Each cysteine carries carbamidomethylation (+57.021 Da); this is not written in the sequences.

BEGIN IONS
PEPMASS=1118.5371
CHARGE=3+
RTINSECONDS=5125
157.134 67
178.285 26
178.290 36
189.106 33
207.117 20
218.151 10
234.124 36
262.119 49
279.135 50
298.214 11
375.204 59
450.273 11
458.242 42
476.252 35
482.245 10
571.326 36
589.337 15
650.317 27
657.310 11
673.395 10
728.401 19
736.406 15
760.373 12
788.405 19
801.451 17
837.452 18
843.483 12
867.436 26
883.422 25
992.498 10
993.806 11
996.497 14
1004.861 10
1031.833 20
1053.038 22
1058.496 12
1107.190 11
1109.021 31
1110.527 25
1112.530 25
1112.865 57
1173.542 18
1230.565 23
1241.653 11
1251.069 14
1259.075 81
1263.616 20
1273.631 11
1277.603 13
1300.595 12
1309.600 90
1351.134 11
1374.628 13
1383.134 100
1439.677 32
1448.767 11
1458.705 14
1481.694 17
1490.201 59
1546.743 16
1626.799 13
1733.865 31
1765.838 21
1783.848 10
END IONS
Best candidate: NFITLFTGNETSDTWFNAAIAM(+15.99)NKPW(+3.99)SEK
Probability: 0.35
Other possibilities: other 0.65
Observed mass: 3352.589 Da
Peak labels: 1383.134 is y24^2; 1309.600 is y23^2; 1259.075 is y22^2; 1490.201 is y26^2; 375.204 is b3; 1112.865 is parent-NH3^3; 262.119 is b2; 458.242 is b4-H2O; 234.124 is a2; 571.326 is b5-H2O; 476.252 is b4; 1439.677 is y25^2; 1109.021 is y19^2; 650.317 is y5; 1110.527 is y9; 1112.530 is parent-H2O^3; 1230.565 is y21^2; 1173.542 is y20^2; 837.452 is b7; 1481.694 is y26-NH3^2; 1546.743 is y27^2; 736.406 is b6; 589.337 is b5; 1626.799 is y14; 1277.603 is y23-CH4SO^2; 1374.628 is y24-NH3^2; 1300.595 is y23-H2O^2; 1058.496 is y18^2; 993.806 is y26^3; 1351.134 is y24-CH4SO^2

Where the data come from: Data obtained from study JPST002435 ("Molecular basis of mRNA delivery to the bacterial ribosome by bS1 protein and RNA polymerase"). The sample analysed here came from Escherichia coli. The sample: fraction: peptide SEC fraction 7. Protease: trypsin. Run on Orbitrap Fusion Lumos, fragmented with HCD.